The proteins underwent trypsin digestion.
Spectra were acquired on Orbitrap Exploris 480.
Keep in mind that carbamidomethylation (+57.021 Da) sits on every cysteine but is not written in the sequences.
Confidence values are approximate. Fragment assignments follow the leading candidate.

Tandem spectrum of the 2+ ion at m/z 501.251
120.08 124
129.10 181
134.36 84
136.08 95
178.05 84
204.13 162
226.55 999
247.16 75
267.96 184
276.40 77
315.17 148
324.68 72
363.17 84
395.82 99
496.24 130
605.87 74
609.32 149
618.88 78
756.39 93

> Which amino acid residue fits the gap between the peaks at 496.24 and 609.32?
Observed 113.08, residue mass 113.08, matched to leucine or isoleucine (L/I).

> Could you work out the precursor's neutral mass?
1000.487 Da; that is (m/z − 1.00728) times 2.

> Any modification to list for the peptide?
No.

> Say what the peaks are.
y2+ at 204.13 | y4+ at 496.24 | y5+ at 609.32 | y6+ at 756.39 | y1-H2O+ at 129.10 | y3-H2O+ at 315.17 | immonium F at 120.08 | immonium Y at 136.08

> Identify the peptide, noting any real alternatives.
SGTFLYEGK
Match confidence: 99%

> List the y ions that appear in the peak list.
y2, y4, y5 and y6.

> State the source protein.
Phosphoribosylaminoimidazole-succinocarboxamide synthase (purC, A0A7V4NER7, Fervidobacterium pennivorans), residues 2 to 10.